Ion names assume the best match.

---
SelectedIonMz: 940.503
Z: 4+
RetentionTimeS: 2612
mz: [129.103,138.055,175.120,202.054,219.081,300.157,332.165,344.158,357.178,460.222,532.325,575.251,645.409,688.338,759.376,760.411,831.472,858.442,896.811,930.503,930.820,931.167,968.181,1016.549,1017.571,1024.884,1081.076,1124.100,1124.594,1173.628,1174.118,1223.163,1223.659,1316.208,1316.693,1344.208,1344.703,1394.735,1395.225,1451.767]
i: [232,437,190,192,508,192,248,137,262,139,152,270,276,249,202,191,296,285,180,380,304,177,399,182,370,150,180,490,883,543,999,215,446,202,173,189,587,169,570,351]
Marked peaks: 175.120 y1 | 219.081 b2 | 300.157 internal DIA | 332.165 b3 | 344.158 internal TGGQ | 357.178 internal LQD | 460.222 b4 | 532.325 y5 | 575.251 b5 | 645.409 y6 | 688.338 b6 | 759.376 b7 | 831.472 y8 | 858.442 b8 | 1017.571 y10 | 1124.100 y21(2+) | 1124.594 y21(2+) isotope | 1173.628 y22(2+) | 1223.163 y23(2+) | 1223.659 y23(2+) isotope | 1344.208 y26(2+) | 1344.703 y26(2+) isotope | 1394.735 y27(2+)
Best match: AM[Oxidation]LQDIAVLTGGQVVSEDMGIKLENISVADLGTAKR
Certainty: 90%
Monoisotopic mass: 3757.9594 Da | Measured neutral mass: 3757.983 Da | Order not fixed by the main ion series: A1-M2, G11-Q13, S16-I26, S27-V28, A29-D30, G32-K35

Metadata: Organisms in this study: Nitratidesulfovibrio vulgaris str. Hildenborough and Methanococcus maripaludis S2. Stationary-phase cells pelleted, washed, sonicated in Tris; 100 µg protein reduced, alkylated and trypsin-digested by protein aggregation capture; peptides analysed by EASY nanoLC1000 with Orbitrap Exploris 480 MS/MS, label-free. Sample details: material: whole cells; medium: CCMA medium, anaerobic, 37 °C; time: stationary phase. The proteins underwent trypsin digestion. Fragment spectra were generated by HCD and measured on Orbitrap Exploris 480.